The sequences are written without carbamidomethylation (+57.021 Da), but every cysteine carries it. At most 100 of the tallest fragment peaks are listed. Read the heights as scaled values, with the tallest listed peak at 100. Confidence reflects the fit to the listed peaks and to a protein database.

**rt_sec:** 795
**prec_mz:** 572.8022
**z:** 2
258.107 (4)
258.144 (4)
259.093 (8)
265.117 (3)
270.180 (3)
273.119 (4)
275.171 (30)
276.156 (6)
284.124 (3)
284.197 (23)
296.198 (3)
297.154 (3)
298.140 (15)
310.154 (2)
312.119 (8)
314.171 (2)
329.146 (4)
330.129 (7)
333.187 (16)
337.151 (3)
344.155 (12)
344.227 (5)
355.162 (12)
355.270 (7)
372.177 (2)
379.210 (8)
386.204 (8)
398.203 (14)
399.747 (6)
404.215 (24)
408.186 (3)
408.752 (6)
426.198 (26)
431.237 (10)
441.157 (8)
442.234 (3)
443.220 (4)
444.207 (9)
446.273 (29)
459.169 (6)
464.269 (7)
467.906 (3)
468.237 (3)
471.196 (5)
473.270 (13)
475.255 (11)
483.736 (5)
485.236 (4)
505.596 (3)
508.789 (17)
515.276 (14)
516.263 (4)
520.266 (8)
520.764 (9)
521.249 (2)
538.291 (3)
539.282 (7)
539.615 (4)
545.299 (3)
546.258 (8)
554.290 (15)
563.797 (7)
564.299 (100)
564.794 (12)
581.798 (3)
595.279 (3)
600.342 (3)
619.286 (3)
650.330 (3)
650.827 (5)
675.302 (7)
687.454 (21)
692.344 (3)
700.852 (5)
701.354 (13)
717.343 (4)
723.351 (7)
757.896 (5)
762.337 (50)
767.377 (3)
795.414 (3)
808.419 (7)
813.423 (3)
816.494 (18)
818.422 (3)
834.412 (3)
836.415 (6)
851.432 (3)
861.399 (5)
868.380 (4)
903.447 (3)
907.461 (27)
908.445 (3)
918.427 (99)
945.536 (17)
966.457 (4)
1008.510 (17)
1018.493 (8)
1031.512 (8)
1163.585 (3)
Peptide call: IIGVSEDAQGR - 0.99
Modifications: none | Calculated mass: 1143.5884 Da | Explained intensity: 23% | Cleavages seen: 7 of 10 | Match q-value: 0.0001 | From protein: Glycine dehydrogenase (decarboxylating) (gcvP, A0A7Y4MRW8) | Protein positions: 301-311 | Taxon: Myxococcus xanthus
Labelled peaks:
y4 431.24
y5 +D 546.26
y6 +E 675.30
y7 +S 762.34
y8 +V 861.40
y9 +G 918.43
y10 +I 1031.51
y10²⁺ 516.26
b3 +IIG 284.20
y6-H2O²⁺ 329.15
p-H2O²⁺ 563.80
internal IGV 270.18

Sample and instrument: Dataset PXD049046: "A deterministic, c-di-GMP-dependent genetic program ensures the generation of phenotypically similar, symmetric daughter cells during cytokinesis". Organism(s): Myxococcus xanthus. Recorded for this sample: material: cells; treatment: biotin 100 µM and cephalexin 35 µg/ml; time: 4 h; medium: 1% CTT liquid medium; extract: streptavidin enrichment of biotinylated proteins, on-bead tryptic digest. Cleaved with trypsin. Spectra were acquired by HCD fragmentation; the instrument was Orbitrap Exploris 480.